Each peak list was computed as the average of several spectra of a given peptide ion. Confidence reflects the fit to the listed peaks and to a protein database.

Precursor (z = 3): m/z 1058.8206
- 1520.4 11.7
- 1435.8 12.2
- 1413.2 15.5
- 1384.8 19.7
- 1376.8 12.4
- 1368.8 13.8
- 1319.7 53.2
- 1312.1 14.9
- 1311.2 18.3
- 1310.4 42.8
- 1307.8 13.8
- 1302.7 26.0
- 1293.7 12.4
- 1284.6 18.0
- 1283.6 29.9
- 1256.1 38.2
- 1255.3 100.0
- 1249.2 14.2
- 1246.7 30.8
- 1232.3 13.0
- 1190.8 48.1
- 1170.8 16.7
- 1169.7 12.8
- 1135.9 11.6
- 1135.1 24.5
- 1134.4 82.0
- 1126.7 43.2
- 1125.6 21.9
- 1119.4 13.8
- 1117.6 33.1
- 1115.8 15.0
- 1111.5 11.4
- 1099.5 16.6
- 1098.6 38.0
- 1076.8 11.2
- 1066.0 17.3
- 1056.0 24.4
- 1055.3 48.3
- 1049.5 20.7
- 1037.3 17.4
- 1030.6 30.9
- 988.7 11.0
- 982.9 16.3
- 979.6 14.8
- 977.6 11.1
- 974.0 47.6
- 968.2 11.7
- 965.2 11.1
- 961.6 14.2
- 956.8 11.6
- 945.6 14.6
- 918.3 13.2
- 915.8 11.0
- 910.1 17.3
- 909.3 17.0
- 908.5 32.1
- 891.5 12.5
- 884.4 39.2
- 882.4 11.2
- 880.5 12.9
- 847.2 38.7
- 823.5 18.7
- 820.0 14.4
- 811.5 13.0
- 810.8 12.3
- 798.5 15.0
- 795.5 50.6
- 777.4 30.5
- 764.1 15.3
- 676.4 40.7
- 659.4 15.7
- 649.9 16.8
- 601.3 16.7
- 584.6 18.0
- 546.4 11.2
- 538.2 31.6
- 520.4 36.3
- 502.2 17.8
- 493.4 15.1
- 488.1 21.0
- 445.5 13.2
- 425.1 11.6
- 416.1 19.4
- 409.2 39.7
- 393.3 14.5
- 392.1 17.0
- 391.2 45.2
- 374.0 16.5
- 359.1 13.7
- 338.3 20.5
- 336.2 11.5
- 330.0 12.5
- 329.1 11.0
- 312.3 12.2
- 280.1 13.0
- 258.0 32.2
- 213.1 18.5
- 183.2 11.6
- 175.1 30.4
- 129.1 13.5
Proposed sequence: Q[Gln->pyro-Glu]PVTEQEIASYYEQNKNNFMTPEQFR
Reliability: 99%
Modified residues: cyclisation to pyroglutamate on Q1
Chemical formula: C140H204N36O47S
Explained intensity: 35%
Order taken from the database: Q1-V3, I8-A9, S10-N15, N18-M20, P22-F25
Peaks accounted for:
y1: 175.1
y5: 676.4
y6: 777.4
y9: 1169.7
y10: 1283.6
y17^2: 1098.6
y19^2: 1190.8
y20^2: 1255.3
y23^3: 956.8
b4: 409.2
b5: 538.2
b7: 795.5
b9: 979.6
b15^2: 882.4
y5-17: 659.4
b4-18: 391.2
b10-17: 1049.5
a3: 280.1
y7 or b8: 908.5
y16^2 or y8: 1055.3
y18^2 or b19^2: 1134.4
b4-18 M+1: 392.1
y10 M+1: 1284.6

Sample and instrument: The biological source of the sample is Escherichia coli. The fragments were produced by HCD. Expect fragment mass errors of up to 0.5 m/z.